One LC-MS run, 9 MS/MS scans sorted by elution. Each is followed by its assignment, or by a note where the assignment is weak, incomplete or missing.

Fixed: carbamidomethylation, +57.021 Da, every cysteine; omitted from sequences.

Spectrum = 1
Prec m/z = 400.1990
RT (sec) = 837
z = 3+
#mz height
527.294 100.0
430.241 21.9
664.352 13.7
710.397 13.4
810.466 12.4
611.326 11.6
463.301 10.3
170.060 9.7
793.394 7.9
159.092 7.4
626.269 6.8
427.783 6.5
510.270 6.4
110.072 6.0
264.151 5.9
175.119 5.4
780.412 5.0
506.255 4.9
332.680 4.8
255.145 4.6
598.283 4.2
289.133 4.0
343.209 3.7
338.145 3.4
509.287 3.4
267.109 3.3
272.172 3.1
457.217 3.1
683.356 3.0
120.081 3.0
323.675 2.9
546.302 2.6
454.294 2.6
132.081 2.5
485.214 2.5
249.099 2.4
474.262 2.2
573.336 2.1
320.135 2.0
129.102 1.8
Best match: WFAEHPSAPR isolated at M+1 - secure
Modifications: none
Cleavages seen: 8 of 9
Neutral mass: 1197.575 Da (M+1 peak)
Fragment assignments: [(175.119, "y1"), (272.172, "y2"), (343.209, "y3"), (430.241, "y4"), (527.294, "y5"), (264.151, "y5^2"), (664.352, "y6"), (332.680, "y6^2"), (793.394, "y7"), (506.255, "y9^2"), (255.145, "y2-17"), (509.287, "y5-18"), (510.270, "y5-17"), (323.675, "y6-18^2"), (249.099, "int(EH-18)"), (267.109, "int(EH)"), (320.135, "int(AEH-18)"), (338.145, "int(AEH)"), (485.214, "int(FAEH)"), (110.072, "Imm-H"), (120.081, "Imm-F"), (159.092, "Imm-W")]

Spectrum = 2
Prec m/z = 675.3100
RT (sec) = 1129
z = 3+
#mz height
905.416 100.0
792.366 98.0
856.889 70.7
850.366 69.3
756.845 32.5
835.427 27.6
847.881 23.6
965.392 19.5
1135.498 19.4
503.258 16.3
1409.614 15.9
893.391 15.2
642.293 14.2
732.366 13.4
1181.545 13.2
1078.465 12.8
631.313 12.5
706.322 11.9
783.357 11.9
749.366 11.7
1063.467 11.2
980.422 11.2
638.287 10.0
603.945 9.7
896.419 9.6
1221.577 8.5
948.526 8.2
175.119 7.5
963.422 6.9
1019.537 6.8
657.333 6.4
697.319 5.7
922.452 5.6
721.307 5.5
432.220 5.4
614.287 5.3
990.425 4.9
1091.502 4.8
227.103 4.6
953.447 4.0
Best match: VDPEATQGITEETQAAADR + a sodium ion in place of a proton (+21.982 Da) (site open) - probable
Neutral mass: 2022.908 Da
Fragment assignments: [(175.119, "y1"), (432.220, "y4"), (503.258, "y5"), (631.313, "y6"), (732.366, "y7"), (642.293, "y12^2"), (706.322, "y13^2"), (756.845, "y14^2"), (792.366, "y15^2"), (856.889, "y16^2"), (905.416, "y17^2"), (603.945, "y17^3"), (614.287, "y6-17"), (697.319, "y13-18^2"), (783.357, "y15-18^2"), (847.881, "y16-18^2"), (896.419, "y17-18^2"), (227.103, "int(PE)")]

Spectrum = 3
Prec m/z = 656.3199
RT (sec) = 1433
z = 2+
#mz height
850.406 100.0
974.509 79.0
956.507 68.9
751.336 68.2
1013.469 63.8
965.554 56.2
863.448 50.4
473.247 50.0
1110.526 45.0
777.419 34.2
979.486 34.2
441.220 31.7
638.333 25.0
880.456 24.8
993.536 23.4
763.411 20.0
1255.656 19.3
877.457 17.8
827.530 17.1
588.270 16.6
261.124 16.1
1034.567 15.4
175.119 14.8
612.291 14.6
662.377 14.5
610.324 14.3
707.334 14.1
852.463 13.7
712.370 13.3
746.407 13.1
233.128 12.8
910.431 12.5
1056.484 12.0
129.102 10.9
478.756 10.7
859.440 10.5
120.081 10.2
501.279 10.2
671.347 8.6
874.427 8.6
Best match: SLPYVYDGPSGR isolated at M+1 - secure
Modifications: none
Cleavages seen: 7 of 11
Neutral mass: 1310.625 Da (M+1 peak)
Fragment assignments: [(175.119, "y1"), (473.247, "y5"), (588.270, "y6"), (751.336, "y7"), (850.406, "y8"), (1013.469, "y9"), (1110.526, "y10")]

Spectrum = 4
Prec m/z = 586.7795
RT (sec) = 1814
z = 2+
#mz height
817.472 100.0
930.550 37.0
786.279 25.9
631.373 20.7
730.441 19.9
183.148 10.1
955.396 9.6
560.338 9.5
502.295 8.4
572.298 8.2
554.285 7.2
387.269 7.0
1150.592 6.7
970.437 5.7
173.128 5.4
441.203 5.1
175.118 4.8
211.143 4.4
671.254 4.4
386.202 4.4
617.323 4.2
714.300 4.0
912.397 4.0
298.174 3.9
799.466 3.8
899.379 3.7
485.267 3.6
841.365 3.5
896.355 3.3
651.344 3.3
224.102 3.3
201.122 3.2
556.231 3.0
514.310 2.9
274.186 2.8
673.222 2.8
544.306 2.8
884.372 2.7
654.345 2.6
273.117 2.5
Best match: SLAFDDDIVR and a sodium ion in place of a proton (+21.982 Da), position not fixed by the fragments - probable
Neutral mass: 1171.544 Da
Fragment assignments: [(175.118, "y1"), (274.186, "y2"), (387.269, "y3"), (502.295, "y4"), (617.323, "y5"), (201.122, "b2"), (556.231, "b5"), (671.254, "b6"), (786.279, "b7"), (899.379, "b8"), (485.267, "y4-17"), (884.372, "y7-17"), (955.396, "y8-17"), (173.128, "a2")]

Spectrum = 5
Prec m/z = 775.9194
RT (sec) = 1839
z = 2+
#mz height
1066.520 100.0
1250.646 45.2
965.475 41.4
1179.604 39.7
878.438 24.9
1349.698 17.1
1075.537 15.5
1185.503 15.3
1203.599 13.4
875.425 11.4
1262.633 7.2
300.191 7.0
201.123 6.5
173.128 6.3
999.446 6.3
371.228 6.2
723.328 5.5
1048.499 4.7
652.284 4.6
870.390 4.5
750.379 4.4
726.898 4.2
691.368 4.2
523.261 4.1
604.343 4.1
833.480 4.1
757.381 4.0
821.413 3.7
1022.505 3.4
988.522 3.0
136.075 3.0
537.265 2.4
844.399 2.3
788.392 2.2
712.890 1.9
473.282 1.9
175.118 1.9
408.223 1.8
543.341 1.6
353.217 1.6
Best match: TVVAITSGANINFSR isolated at M+1 - secure
Modifications: none
Cleavages seen: 10 of 14
Neutral mass: 1549.824 Da (M+1 peak)
Fragment assignments: [(175.118, "y1"), (523.261, "y4"), (750.379, "y6"), (821.413, "y7"), (878.438, "y8"), (965.475, "y9"), (1066.520, "y10"), (1179.604, "y11"), (1250.646, "y12"), (1349.698, "y13"), (201.123, "b2"), (300.191, "b3"), (371.228, "b4"), (1048.499, "y10-18"), (353.217, "b4-18"), (173.128, "a2")]

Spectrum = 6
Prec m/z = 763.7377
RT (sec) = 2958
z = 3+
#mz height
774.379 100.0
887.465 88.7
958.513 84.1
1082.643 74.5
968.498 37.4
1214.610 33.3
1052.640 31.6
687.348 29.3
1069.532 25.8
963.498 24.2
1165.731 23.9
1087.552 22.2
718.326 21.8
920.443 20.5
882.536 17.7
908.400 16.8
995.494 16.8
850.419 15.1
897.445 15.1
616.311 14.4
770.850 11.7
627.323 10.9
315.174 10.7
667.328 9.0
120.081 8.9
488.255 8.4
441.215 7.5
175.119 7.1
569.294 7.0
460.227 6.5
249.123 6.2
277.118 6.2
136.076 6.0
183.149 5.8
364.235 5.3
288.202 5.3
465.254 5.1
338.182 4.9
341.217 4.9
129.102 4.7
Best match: EFLSASNLLVQQALSAQQANR isolated at M+1 - probable
Modifications: none
Cleavages seen: 9 of 20
Neutral mass: 2288.191 Da (M+1 peak)
Fragment assignments: [(175.119, "y1"), (488.255, "y4"), (616.311, "y5"), (687.348, "y6"), (774.379, "y7"), (887.465, "y8"), (958.513, "y9"), (1214.610, "y11"), (277.118, "b2"), (1069.532, "y10-17"), (249.123, "a2"), (341.217, "int(NLL)"), (120.081, "Imm-F")]

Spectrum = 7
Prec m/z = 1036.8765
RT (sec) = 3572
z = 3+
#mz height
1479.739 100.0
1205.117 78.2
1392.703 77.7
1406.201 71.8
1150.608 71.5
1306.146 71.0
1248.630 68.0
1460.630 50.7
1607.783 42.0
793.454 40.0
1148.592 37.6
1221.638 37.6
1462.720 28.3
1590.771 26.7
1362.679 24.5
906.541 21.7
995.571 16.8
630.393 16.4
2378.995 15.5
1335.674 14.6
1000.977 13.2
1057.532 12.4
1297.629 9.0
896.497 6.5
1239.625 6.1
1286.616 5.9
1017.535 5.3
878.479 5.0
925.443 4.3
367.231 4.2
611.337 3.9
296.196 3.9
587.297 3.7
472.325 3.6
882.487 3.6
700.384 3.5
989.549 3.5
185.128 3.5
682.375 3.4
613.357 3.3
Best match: no reliable match
Neutral mass: 3107.608 Da

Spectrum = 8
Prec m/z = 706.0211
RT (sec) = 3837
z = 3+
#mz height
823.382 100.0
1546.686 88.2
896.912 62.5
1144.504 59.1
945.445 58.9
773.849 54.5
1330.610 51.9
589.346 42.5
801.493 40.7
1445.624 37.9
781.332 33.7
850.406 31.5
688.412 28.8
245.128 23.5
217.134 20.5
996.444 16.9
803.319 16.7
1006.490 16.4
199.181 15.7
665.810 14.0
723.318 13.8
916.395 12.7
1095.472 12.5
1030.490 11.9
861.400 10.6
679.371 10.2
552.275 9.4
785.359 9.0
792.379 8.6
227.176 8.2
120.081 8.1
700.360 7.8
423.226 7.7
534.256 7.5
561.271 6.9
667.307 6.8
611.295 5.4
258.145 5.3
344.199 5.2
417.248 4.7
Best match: LLPFVTDSVDLINDEFEK plus a sodium ion in place of a proton (+21.982 Da), site not determined - probable
Neutral mass: 2115.041 Da
Fragment assignments: [(423.226, "y3"), (552.275, "y4"), (803.319, "y6"), (916.395, "y7"), (1144.504, "y9"), (1330.610, "y11"), (665.810, "y11^2"), (1445.624, "y12"), (723.318, "y12^2"), (1546.686, "y13"), (773.849, "y13^2"), (823.382, "y14^2"), (896.912, "y15^2"), (945.445, "y16^2"), (227.176, "b2"), (258.145, "y2-18"), (534.256, "y4-18"), (199.181, "a2"), (217.134, "int(PF-28)"), (245.128, "int(PF)"), (344.199, "int(PFV)"), (120.081, "Imm-F")]

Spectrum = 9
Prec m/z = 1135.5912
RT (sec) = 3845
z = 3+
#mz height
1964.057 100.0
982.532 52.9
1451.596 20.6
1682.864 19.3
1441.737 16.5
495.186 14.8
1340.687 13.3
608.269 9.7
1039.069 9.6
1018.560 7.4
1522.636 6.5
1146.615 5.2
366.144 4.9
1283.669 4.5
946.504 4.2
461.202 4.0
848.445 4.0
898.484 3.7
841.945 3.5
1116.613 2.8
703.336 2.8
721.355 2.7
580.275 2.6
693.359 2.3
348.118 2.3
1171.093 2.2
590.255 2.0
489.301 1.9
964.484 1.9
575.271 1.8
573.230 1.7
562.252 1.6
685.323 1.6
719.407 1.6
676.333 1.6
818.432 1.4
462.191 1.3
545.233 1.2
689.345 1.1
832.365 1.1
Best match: FW(diox)ELLQTNTYIPALGALTGHQAVEMVTAGLK - probable
Modifications: dioxidation on W2
Cleavages seen: 16 of 30
Neutral mass: 3403.752 Da
Fragment assignments: [(489.301, "y5"), (719.407, "y7"), (848.445, "y8"), (1018.560, "y10"), (1146.615, "y11"), (1283.669, "y12"), (1340.687, "y13"), (1441.737, "y14"), (1682.864, "y17"), (841.945, "y17^2"), (898.484, "y18^2"), (1964.057, "y20"), (982.532, "y20^2"), (1039.069, "y21^2"), (366.144, "b2"), (495.186, "b3"), (608.269, "b4"), (721.355, "b5"), (590.255, "b4-18"), (703.336, "b5-18"), (580.275, "a4"), (693.359, "a5"), (348.118, "int(W(diox)E)"), (461.202, "int(W(diox)EL)")]

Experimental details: Taxon: Polytomella sp. SAG 198.80. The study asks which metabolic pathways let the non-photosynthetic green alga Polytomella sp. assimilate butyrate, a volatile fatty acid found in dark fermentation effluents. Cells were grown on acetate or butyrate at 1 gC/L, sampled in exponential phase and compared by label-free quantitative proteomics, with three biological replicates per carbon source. Experimental condition: strain: SAG 198.80; material: cells; medium: HBP medium with butyrate (1 gC/L); time: exponential growth phase. Enzyme: trypsin. The data come from Q Exactive HF.